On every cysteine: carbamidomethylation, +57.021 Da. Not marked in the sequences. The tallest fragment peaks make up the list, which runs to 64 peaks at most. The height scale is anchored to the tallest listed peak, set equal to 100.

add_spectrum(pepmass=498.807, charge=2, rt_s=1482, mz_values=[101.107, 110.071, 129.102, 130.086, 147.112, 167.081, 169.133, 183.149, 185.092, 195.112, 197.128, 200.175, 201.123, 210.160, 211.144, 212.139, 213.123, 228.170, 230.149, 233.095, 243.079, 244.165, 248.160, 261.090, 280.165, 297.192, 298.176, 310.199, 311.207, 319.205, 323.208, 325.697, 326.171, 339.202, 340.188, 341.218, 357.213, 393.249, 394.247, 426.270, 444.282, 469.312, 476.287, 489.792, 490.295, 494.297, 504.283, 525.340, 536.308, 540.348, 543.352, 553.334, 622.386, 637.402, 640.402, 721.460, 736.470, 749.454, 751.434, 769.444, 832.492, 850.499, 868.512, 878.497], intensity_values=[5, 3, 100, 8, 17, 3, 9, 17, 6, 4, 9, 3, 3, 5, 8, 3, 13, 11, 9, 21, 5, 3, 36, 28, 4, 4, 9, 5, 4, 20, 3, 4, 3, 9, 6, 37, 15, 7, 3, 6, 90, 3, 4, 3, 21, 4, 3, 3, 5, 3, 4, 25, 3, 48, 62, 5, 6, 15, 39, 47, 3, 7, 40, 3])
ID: KVEPVPVTK
ID confidence: high
Monoisotopic mass: 995.6015 Da; Cleavages seen: 8 of 8; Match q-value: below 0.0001; Source protein: Kinectin (KTN1, Q86UP2); Precursor neutral mass: 995.599 Da; Order not shown by the fragments: none
Fragment ions: a1 at 101.107, y1-H2O at 129.102, y1-NH3 at 130.086, y1 at 147.112, int. PV-CO at 169.133, int. PV at 197.128, a2 at 200.175, int. VT at 201.123, b2-H2O at 210.160, b2-NH3 at 211.144, b2 at 228.170, y2-H2O at 230.149, y2 at 248.160, int. PVT-H2O at 280.165, int. PVT at 298.176, b6^2 at 325.697, int. VEP at 326.171, b3-H2O at 339.202, b3-NH3 at 340.188, b3 at 357.213, int. PVPV at 393.249, y4-H2O at 426.270, y4 at 444.282, precursor-NH3^2 at 490.295, int. PVPVT at 494.297, y5-H2O at 525.340, b5-NH3 at 536.308, y5 at 543.352, b5 at 553.334, y6-H2O at 622.386, y6 at 640.402, a7 at 721.460, b7 at 749.454, y7-H2O at 751.434, y7 at 769.444, b8-H2O at 832.492, b8 at 850.499, y8 at 868.512
Probably co-isolated: EMVPAKPPK/2 at m/z 498.78, with y2 at 244.165, b2 at 261.090, y3 at 341.218, y4 at 469.312, y5 at 540.348, y6 at 637.402, y7 at 736.470

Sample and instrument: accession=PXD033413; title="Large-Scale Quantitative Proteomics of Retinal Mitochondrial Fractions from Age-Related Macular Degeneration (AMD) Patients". Sample: Homo sapiens. Experimental condition: material: retinal pigment epithelium, organelle-enriched fraction; clinical group: early AMD (Minnesota Grading System stage 2). Digestion of the proteins employed trypsin. These spectra were measured on Orbitrap Fusion Lumos.